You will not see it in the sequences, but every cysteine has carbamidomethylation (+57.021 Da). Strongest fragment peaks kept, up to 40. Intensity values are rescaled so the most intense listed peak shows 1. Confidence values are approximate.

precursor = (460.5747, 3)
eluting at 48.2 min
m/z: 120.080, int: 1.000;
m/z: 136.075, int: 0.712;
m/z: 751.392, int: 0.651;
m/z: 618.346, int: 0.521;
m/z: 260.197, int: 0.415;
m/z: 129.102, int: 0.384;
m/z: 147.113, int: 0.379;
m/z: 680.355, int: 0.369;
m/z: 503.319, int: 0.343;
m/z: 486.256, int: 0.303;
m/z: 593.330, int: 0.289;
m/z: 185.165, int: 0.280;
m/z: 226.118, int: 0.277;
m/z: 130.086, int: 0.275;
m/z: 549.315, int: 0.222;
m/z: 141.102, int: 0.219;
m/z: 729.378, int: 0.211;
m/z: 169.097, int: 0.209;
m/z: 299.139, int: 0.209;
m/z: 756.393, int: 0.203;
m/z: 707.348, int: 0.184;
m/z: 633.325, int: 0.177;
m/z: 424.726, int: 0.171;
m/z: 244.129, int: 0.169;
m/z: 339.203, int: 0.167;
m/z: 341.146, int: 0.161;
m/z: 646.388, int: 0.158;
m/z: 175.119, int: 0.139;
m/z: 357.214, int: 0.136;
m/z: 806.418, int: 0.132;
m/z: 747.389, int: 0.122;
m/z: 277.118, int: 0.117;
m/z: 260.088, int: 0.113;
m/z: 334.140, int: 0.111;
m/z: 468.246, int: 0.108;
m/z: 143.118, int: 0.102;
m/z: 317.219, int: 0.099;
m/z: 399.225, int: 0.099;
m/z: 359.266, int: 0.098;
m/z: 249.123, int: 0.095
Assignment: DKLEFEDGSVLK
Conf.: 99%
PTMs: none; Calculated mass: 1378.6980 Da; Share of listed intensity explained: 53%; Bond coverage: 9 of 11; Observed mass: 1378.702 Da
Assigned peaks: 120.08 imm(F), 129.10 y1-H2O, 130.09 y1-NH3, 147.11 y1, 226.12 b2-H2O, 244.13 b2, 249.12 internal EF-CO, 260.09 internal DGS, 260.20 y2, 277.12 internal EF, 339.20 b3-H2O, 357.21 b3, 359.27 y3, 468.25 b4-H2O, 486.26 b4, 503.32 y5, 618.35 y6, 633.33 b5, 729.38 y7-H2O, 747.39 y7

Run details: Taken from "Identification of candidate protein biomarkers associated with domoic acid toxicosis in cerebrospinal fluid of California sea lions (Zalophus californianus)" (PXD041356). The sample was obtained from Zalophus californianus. Sample details: material: cerebrospinal fluid; setting: stranded animals in rehabilitation, collected post-mortem. Digestion: trypsin. Mass spectrometer used: Orbitrap Fusion Lumos.